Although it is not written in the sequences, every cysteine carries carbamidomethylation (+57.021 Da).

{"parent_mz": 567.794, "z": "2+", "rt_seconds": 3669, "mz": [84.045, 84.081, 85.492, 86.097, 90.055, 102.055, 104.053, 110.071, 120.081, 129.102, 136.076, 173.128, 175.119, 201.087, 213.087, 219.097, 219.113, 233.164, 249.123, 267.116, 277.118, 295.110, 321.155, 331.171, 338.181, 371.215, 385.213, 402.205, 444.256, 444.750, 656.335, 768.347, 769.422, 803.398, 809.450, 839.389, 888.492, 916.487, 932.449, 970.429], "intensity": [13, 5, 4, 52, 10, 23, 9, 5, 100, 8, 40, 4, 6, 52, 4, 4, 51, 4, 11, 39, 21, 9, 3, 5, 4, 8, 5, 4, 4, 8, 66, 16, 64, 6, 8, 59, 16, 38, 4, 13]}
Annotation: 90.055 y_1+ +A | 219.097 y_2+ +E | 331.171 b_3+ +SSR | 444.256 b_4+ +L | 656.335 b_6+ +PD | 769.422 b_7+ +I | 385.213 b_7++ | 916.487 b_8+ +F | 201.087 y_2-H2O+ | 888.492 a_8+ | 213.087 int PD | 249.123 int FE-CO | 277.118 int FE | 84.045 immonium E-H2O | 86.097 immonium L/I | 102.055 immonium E | 120.081 immonium F
Matches: {"SSRLPDIFEA": 0.99}
Modifications: none | Formula: C50H79N13O17 | Matched intensity: 60% | Residues whose order the peaks leave open: S1-R3, P5-D6

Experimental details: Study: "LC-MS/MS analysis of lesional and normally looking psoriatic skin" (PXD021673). Organism(s): Homo sapiens. Experimental condition: material: healthy skin; clinical group: healthy volunteer. The digestion used trypsin. Mass spectrometer Q Exactive, fragmentation HCD.